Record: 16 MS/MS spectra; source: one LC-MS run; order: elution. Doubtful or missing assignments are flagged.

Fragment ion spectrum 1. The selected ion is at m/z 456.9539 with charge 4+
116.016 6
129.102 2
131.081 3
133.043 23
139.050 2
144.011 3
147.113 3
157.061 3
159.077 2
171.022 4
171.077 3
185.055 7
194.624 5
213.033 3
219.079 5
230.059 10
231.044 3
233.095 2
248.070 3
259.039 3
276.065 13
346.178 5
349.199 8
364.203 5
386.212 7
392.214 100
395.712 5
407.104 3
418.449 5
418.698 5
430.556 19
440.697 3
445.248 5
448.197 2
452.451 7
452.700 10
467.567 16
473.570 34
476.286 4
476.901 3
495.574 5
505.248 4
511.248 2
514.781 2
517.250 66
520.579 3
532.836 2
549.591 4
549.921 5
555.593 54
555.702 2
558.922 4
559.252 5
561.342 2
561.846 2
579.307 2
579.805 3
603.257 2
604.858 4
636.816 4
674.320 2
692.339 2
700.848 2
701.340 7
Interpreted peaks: a1 at 133.043, y3++ at 194.624, a2 at 248.070, b2 at 276.065, y6++ at 346.178, y9+++ at 349.199, y10+++ at 392.214, y7++ at 395.712, b3 at 407.104, y11+++ at 430.556, y8++ at 445.248, parent-H2O++++ at 452.451, parent-NH3++++ at 452.700, y12+++ at 473.570, y9-NH3++ at 514.781, y13+++ at 517.250, y14+++ at 555.593, y10-NH3++ at 579.307, y10-NH3++ isotope at 579.805, y11-NH3++ at 636.816, y6-NH3 at 674.320, y12-H2O++ at 700.848, y12-NH3++ at 701.340
Interpretation: C(+57.02)DMEDERVVSSERGR (confident)
PTMs: carbamidomethylation on C1 | Calculated mass: 1823.7890 Da | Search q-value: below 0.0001

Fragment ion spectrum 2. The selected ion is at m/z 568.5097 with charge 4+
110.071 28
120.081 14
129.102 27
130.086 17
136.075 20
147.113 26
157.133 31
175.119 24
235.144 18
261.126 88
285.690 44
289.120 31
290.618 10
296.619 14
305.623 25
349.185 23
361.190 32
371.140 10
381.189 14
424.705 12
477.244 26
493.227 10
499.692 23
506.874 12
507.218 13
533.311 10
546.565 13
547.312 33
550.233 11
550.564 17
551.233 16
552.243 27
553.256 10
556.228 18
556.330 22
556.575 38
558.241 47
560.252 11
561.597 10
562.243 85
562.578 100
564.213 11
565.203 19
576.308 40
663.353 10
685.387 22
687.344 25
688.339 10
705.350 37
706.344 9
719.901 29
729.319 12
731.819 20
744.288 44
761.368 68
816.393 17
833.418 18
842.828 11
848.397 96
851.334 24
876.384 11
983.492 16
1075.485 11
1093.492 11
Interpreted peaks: imm(H) at 110.071, imm(F) at 120.081, y1-H2O at 129.102, y1-NH3 at 130.086, y1 at 147.113, y5++ at 285.690, b6 at 729.319, b12++ at 744.288, b14-NH3++ at 842.828, b14++ at 851.334, b7 at 876.384
Interpretation: EREAENFHEDDDVDVRPAK (probable)
PTMs: none | Calculated mass: 2270.0200 Da | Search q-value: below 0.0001

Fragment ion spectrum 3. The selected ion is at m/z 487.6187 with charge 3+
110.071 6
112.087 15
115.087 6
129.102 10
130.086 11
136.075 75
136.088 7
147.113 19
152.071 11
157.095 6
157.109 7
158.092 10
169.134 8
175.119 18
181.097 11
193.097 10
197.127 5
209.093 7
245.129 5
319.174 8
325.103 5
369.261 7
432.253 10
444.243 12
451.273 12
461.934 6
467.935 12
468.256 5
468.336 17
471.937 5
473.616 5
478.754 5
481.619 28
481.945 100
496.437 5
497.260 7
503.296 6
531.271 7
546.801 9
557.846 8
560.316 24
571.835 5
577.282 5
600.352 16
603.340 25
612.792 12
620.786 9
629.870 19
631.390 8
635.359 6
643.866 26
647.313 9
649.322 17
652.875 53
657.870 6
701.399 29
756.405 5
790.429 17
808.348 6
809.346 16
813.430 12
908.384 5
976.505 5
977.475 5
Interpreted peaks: imm(R-NH3) at 112.087, imm(Y) at 136.075, y1-H2O at 157.109, y1-NH3 at 158.092, y1 at 175.119, y2-NH3 at 245.129, y3 at 319.174, b3 at 369.261, y4 at 432.253, b8++ at 451.273, b4 at 468.336, parent-H2O+++ at 481.619, parent-NH3+++ at 481.945, y10++ at 497.260, y5 at 503.296, y11++ at 546.801, y6 at 560.316, b11++ at 571.835, b12++ at 600.352, y12++ at 603.340, b5 at 631.390, b13-NH3++ at 635.359, b13++ at 643.866, y13++ at 652.875, y8-NH3 at 756.405, y9-NH3 at 813.430, y10-NH3 at 976.505
Interpretation: RVLVYGGRGALGSR (confident)
PTMs: none | Calculated mass: 1459.8372 Da | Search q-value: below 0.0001

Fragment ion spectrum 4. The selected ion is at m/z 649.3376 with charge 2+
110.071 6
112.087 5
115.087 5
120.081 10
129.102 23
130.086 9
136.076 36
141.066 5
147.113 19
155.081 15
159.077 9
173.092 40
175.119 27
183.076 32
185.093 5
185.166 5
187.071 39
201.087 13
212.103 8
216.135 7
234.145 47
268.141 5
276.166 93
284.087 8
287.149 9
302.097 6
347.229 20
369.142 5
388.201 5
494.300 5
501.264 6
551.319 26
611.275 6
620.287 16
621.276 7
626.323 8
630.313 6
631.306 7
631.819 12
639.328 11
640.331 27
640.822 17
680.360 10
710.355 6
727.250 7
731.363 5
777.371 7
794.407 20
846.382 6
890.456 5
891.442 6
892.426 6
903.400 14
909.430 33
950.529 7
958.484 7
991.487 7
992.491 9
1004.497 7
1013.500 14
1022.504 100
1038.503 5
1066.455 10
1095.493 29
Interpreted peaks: imm(R-NH3) at 112.087, imm(F) at 120.081, imm(Y) at 136.076, y1 at 175.119, b2-NH3 at 268.141, y2 at 276.166, y5 at 611.275, parent-H2O++ at 640.331, parent-NH3++ at 640.822, y6 at 710.355, b8-NH3 at 890.456, b9-H2O at 1004.497, y9 at 1013.500, b9 at 1022.504
Interpretation: QRGFVVGYDTR (confident)
PTMs: none | Calculated mass: 1296.6575 Da | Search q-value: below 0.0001

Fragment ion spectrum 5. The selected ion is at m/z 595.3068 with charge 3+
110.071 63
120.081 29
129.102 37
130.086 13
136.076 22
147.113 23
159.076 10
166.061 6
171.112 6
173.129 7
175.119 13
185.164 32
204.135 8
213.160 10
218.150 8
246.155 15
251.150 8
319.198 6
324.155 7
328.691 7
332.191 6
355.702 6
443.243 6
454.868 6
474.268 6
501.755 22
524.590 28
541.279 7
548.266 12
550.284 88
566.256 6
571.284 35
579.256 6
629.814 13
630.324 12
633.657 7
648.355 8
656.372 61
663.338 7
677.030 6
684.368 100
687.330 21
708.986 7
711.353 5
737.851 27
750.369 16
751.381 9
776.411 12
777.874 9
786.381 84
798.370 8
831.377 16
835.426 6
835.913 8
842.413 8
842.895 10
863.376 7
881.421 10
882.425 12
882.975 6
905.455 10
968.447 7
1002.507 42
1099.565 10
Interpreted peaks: imm(H) at 110.071, imm(Y) at 136.076, y1 at 175.119, a2 at 185.164, b2 at 213.160, y6++ at 355.702, y4 at 474.268, y14+++ at 524.590, y11++ at 629.814, y12++ at 687.330, y13++ at 737.851, y14-NH3++ at 777.874, y14++ at 786.381, y15++ at 835.913
Interpretation: IVPTDGGRYDVHLGER (confident)
PTMs: none | Calculated mass: 1782.9013 Da | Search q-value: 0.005

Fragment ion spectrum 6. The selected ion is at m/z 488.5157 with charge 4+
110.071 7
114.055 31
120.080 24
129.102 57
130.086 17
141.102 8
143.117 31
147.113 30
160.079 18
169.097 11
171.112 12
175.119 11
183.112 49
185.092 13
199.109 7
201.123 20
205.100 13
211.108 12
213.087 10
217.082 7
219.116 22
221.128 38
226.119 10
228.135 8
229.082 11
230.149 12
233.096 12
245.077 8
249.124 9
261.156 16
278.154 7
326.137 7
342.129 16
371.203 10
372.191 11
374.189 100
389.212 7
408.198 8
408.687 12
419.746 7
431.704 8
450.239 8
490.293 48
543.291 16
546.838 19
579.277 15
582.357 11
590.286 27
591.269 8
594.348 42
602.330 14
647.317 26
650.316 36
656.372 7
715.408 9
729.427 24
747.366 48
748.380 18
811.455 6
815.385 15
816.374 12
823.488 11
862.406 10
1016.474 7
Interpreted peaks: imm(H) at 110.071, y1-H2O at 129.102, y1-NH3 at 130.086, y1 at 147.113, a2 at 205.100, b2 at 233.096, y9++ at 490.293, y10++ at 546.838, y11++ at 582.357, y5 at 594.348, y15++ at 811.455, y7 at 823.488
Interpretation: MTPEDLTAIGVTKPGHRK (probable)
PTMs: none | Calculated mass: 1950.0357 Da | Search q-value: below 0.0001

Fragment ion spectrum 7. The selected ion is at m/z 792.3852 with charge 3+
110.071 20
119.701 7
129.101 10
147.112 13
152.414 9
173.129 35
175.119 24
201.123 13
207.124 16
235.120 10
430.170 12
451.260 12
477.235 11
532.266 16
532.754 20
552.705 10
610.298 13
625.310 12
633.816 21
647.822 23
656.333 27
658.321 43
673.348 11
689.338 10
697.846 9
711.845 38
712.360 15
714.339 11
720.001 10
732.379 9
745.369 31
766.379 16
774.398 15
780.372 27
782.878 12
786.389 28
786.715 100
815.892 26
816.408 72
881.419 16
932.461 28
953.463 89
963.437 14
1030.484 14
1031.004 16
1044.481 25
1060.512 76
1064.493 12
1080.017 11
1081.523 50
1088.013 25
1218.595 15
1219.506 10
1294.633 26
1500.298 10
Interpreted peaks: imm(H) at 110.071, a2 at 173.129, y1 at 175.119, b2 at 201.123, internal-PH-CO at 207.124, internal-PH at 235.120, y3 at 451.260, y7++ at 477.235, internal-NNFR at 532.266, y8-NH3++ at 532.754, b11++ at 647.822, y10++ at 658.321, b12++ at 711.845, b6 at 732.379, y5 at 745.369, b13++ at 780.372, parent-H2O+++ at 786.389, parent-NH3+++ at 786.715, b14++ at 815.892, y6 at 816.408, b15++ at 881.419, b8 at 932.461, y7 at 953.463, y16++ at 1031.004, b17++ at 1044.481, b9 at 1060.512, y8-NH3 at 1064.493, y8 at 1081.523, y17++ at 1088.013, y9 at 1218.595, b11 at 1294.633
Interpretation: SLNNFRAEQPHQHAMYYLR (confident)
PTMs: none | Calculated mass: 2374.1389 Da | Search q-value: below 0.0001

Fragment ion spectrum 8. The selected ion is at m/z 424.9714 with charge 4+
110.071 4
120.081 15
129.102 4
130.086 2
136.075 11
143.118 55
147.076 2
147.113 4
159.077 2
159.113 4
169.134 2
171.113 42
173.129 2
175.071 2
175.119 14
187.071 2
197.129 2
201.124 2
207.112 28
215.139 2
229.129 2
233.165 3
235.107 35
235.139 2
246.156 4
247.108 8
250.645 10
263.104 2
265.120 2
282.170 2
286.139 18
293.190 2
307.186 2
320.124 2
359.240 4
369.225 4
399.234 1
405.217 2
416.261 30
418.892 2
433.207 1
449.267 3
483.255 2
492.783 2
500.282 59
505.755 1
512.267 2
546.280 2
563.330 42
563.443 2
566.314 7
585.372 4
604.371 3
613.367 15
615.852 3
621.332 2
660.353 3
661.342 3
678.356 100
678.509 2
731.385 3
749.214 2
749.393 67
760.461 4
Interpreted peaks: imm(H) at 110.071, imm(F) at 120.081, y1-H2O at 129.102, y1-NH3 at 130.086, imm(Y) at 136.075, y1 at 147.113, a2 at 265.120, y8++ at 449.267, y9++ at 492.783, y10++ at 566.314, y5 at 604.371, y11++ at 615.852, y7 at 760.461
Interpretation: EYSSVFSHGVSITRK (probable)
PTMs: none | Calculated mass: 1695.8580 Da | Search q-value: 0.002

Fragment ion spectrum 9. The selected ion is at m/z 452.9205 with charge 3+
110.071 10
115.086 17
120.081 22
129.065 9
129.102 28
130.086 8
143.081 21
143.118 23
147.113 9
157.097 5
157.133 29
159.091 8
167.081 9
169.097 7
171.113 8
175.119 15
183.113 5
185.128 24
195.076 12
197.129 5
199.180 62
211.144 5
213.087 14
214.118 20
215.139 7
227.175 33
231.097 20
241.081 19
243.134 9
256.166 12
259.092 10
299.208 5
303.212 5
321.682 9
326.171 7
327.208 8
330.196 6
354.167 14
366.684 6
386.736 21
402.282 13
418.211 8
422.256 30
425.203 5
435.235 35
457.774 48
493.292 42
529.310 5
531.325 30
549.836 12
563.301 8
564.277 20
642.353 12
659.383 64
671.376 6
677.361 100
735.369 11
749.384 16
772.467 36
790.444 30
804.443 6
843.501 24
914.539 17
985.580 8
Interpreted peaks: internal-AA-CO at 115.086, y1-H2O at 129.102, y1-NH3 at 130.086, internal-AA at 143.081, y1 at 147.113, internal-LA-CO at 157.133, internal-LA at 185.128, internal-AAA at 214.118, internal-EL-CO at 215.139, a2 at 231.097, b2-H2O at 241.081, internal-EL at 243.134, internal-LAA at 256.166, b2 at 259.092, y2 at 303.212, y5-NH3++ at 321.682, y5++ at 330.196, b3-H2O at 354.167, y6++ at 386.736, y3 at 402.282, y7++ at 422.256, b4-H2O at 425.203, y8++ at 457.774, y9++ at 493.292, y4 at 531.325, y10++ at 549.836, y5-NH3 at 642.353, y5 at 659.383, y6 at 772.467, y7 at 843.501, y8 at 914.539, y9 at 985.580
Interpretation: EELAAALQEVRK (confident)
PTMs: none | Calculated mass: 1355.7409 Da | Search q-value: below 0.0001

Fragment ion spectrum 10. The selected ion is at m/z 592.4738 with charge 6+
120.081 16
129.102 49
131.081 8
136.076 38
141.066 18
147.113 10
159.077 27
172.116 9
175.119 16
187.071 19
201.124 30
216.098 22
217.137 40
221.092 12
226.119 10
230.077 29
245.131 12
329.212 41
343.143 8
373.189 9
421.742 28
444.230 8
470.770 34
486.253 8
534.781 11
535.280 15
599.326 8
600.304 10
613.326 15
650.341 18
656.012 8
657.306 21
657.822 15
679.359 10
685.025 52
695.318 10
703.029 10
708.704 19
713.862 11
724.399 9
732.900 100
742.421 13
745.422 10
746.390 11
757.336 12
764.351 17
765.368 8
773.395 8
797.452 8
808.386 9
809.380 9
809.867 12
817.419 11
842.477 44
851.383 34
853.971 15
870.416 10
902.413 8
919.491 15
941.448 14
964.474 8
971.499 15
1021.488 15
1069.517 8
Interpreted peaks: internal-AS-CO at 131.081, internal-AS-H2O at 141.066, internal-AS at 159.077, y1 at 175.119, internal-AD at 187.071, internal-SQ at 216.098, a2 at 217.137, b2 at 245.131, y5++ at 329.212, internal-PMN at 343.143, b3 at 373.189, b4 at 444.230, y8++ at 470.770, b8++ at 486.253, b9++ at 534.781, y10++ at 599.326, b10++ at 600.304, y16+++ at 613.326, y17+++ at 656.012, y18+++ at 685.025, y19+++ at 708.704, b12++ at 713.862, y13++ at 732.900, y20+++ at 746.390, y15++ at 853.971, y16++ at 919.491, b8 at 971.499
Interpretation: MLQALEREPMNLASQMNKPGIQEPADKPTRR (confident)
PTMs: none | Calculated mass: 3548.8014 Da | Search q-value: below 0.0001

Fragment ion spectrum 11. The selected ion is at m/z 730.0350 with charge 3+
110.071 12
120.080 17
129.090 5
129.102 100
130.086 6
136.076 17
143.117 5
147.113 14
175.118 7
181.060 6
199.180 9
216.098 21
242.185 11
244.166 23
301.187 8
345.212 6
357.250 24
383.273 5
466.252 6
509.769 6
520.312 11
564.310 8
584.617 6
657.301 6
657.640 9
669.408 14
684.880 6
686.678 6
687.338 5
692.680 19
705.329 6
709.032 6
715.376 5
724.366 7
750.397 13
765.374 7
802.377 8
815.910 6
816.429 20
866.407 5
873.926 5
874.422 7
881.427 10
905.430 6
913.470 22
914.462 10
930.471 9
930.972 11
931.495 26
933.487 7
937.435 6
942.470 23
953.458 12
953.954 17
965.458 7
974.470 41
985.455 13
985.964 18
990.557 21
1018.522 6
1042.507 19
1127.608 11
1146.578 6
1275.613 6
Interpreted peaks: imm(F) at 120.080, y1-H2O at 129.102, y1-NH3 at 130.086, imm(Y) at 136.076, y1 at 147.113, a2 at 199.180, y2-H2O at 242.185, y3 at 357.250, b3 at 383.273, b8++ at 466.252, b9++ at 509.769, y4 at 520.312, b6 at 669.408, parent-NH3+++ at 724.366, y6 at 750.397, y7 at 913.470, b8-NH3 at 914.462, b8 at 931.495, b9 at 1018.522, y8 at 1042.507, b10 at 1146.578, b11 at 1275.613
Interpretation: LLRTGQFDSQEYTEYPLK (confident)
PTMs: none | Calculated mass: 2187.0848 Da | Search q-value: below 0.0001

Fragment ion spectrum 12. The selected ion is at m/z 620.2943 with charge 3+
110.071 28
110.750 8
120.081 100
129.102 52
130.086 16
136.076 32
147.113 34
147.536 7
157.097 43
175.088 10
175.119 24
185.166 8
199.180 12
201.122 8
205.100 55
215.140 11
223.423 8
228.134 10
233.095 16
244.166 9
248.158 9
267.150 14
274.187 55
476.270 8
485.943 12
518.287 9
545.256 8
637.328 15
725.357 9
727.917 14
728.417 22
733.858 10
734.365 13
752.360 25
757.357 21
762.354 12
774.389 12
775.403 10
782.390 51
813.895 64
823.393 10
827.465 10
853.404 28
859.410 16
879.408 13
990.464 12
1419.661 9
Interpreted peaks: imm(F) at 120.081, y1 at 175.119, a2 at 205.100, b2 at 233.095, y2 at 274.187, b9-H2O++ at 545.256, y5 at 637.328, y6 at 752.360, y12++ at 757.357, y13++ at 813.895, y7 at 853.404, b7 at 859.410, y14++ at 879.408
Interpretation: TMLERNNFTDFTDVR (confident)
PTMs: none | Calculated mass: 1857.8679 Da | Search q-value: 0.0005

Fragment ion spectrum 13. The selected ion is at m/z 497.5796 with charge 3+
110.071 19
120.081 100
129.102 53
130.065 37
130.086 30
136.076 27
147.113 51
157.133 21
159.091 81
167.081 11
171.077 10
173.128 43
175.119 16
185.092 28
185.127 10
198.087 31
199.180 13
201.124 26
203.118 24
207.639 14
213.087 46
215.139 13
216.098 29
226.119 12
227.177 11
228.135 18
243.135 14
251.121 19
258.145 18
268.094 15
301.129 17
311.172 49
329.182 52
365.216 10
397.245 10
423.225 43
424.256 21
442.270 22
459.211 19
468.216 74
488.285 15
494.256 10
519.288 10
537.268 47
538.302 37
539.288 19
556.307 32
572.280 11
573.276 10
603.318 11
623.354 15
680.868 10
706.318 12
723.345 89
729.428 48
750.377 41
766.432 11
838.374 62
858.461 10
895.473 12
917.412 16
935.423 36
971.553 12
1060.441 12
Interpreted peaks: imm(F) at 120.081, y1-H2O at 129.102, y1-NH3 at 130.086, y1 at 147.113, imm(W) at 159.091, internal-SI-CO at 173.128, internal-PD-CO at 185.092, b2-H2O at 198.087, internal-II-CO at 199.180, internal-SI at 201.124, internal-PD at 213.087, b2 at 216.098, internal-II at 227.177, internal-IN at 228.135, y2-H2O at 258.145, internal-WN at 301.129, b3-H2O at 311.172, b3 at 329.182, y3 at 423.225, b4-H2O at 424.256, b4 at 442.270, y7-H2O++ at 459.211, y7++ at 468.216, y4 at 537.268, b5-H2O at 538.302, b5-NH3 at 539.288, b5 at 556.307, y5-NH3 at 706.318, y5 at 723.345, b7-H2O at 750.377, y6 at 838.374, y7-H2O at 917.412, y7 at 935.423
Interpretation: QSIINPDWNFEK (confident)
PTMs: none | Calculated mass: 1489.7201 Da | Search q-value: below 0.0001
Probable co-eluting peptide: FMELLEPLSERK, charge 3, m/z 497.93; its peaks: y4 at 519.288, y6 at 729.428, y7 at 858.461, y8 at 971.553

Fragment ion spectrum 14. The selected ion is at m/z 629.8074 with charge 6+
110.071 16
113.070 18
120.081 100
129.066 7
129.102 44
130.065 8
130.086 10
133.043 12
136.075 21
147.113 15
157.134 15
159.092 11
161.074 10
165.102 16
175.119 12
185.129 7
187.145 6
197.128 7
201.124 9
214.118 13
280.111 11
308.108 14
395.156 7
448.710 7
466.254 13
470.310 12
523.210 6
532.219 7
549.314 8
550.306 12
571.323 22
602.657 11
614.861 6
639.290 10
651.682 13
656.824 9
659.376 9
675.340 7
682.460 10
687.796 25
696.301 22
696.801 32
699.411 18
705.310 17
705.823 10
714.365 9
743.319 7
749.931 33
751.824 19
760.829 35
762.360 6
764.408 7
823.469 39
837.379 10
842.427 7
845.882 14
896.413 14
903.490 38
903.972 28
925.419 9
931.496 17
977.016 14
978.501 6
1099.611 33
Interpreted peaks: imm(H) at 110.071, imm(F) at 120.081, y1-H2O at 129.102, y1-NH3 at 130.086, imm(C(cam)) at 133.043, y1 at 147.113, imm(W) at 159.092, internal-FC(+57.02)-CO at 280.111, internal-FC(+57.02) at 308.108, b9-H2O++ at 523.210, b9++ at 532.219, y14+++ at 549.314, y9++ at 550.306, y15+++ at 602.657, b11++ at 639.290, y16+++ at 651.682, b12-H2O++ at 687.796, b12++ at 696.801, y12++ at 699.411, y18+++ at 714.365, y13++ at 749.931, b13-H2O++ at 751.824, b13++ at 760.829, y14++ at 823.469, b15-NH3++ at 837.379, b15++ at 845.882, y15++ at 903.490, y16++ at 977.016, y9 at 1099.611
Interpretation: EGSSHNWQHITDQIGMFC(+57.02)FTGLKPEQVERLTK (probable)
PTMs: carbamidomethylation on C18 | Calculated mass: 3772.8090 Da | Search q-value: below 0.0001

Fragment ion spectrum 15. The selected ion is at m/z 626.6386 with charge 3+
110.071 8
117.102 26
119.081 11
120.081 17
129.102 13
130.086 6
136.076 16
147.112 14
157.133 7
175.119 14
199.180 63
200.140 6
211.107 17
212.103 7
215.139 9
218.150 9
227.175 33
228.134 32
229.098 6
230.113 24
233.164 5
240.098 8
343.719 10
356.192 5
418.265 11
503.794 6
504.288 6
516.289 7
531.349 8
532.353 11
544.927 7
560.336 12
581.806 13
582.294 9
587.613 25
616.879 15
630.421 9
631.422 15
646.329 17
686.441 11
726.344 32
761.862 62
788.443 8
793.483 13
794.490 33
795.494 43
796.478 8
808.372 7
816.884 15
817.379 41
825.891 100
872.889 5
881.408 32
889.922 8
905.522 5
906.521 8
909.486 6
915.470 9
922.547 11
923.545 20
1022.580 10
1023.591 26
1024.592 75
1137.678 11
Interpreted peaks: y1 at 175.119, a2 at 200.140, b2-NH3 at 211.107, b2 at 228.134, y5++ at 343.719, b3 at 356.192, y8++ at 516.289, y9++ at 581.806, y10++ at 646.329, y11++ at 726.344, y12++ at 761.862, y13-H2O++ at 816.884, y13-NH3++ at 817.379, y13++ at 825.891, y14-NH3++ at 881.408, y14++ at 889.922, y7-NH3 at 915.470
Interpretation: VQQAC(+57.02)EMVMDILRER (confident)
PTMs: carbamidomethylation on C5 | Calculated mass: 1876.8958 Da | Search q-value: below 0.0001

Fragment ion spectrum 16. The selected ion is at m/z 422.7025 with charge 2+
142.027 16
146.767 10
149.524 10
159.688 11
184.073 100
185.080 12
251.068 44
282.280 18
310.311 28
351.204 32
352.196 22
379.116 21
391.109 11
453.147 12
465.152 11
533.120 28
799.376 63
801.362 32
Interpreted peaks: b3 at 352.196
Interpretation: HLTGEC(+57.02)K (possible)

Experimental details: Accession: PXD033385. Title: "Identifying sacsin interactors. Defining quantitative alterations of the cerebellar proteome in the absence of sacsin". Organisms in this study: Homo sapiens and Mus musculus. The sample: strain: C57BL/6; material: cerebellum; genotype: wild type; extract: whole tissue lysate (8 M urea); method: Orbitrap Exploris 480. Digest: trypsin. Precursor fragmentation: HCD.